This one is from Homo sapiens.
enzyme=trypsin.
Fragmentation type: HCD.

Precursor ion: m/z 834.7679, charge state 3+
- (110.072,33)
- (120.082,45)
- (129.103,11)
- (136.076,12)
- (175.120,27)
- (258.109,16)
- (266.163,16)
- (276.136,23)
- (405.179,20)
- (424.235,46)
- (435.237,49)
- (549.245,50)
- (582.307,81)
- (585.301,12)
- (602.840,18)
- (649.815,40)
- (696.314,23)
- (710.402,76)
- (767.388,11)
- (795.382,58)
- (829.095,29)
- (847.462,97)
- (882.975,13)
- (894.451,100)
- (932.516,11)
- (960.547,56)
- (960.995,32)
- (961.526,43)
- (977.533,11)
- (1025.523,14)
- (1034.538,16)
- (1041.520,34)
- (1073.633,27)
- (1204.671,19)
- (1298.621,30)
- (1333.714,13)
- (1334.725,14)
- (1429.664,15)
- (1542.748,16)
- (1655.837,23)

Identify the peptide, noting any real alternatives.
RYNDFVVFQEMLLHKFPYR (confidence 0.99)

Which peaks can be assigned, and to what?
- H immonium, 110.072
- F immonium, 120.082
- Y immonium, 136.076
- y1, 175.120
- internal QE, 258.109
- internal HK, 266.163
- internal FQ, 276.136
- internal FQE, 405.179
- y6++, 424.235
- y3, 435.237
- b4, 549.245
- y4, 582.307
- y9++, 602.840
- b10++, 649.815
- b5, 696.314
- y5, 710.402
- a6, 767.388
- b6, 795.382
- p-NH3+++, 829.095
- y6, 847.462
- b7, 894.451
- y7, 960.547
- b15++, 960.995
- y15++, 977.533
- b16-H2O++, 1025.523
- b16++, 1034.538
- b8, 1041.520
- y8, 1073.633
- y9, 1204.671
- b10, 1298.621
- y10, 1333.714
- y10 iso1, 1334.725
- b11, 1429.664
- b12, 1542.748
- b13, 1655.837

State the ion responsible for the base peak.
For m/z 894.451, the assignment is b7: the first 7 residues (RYNDFVV), charge 1+.

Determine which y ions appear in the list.
y1, y3, y4, y5, y6, y7, y8, y9, y10 and y15.

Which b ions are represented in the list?
b4, b5, b6, b7, b8, b10, b11, b12, b13, b15 and b16.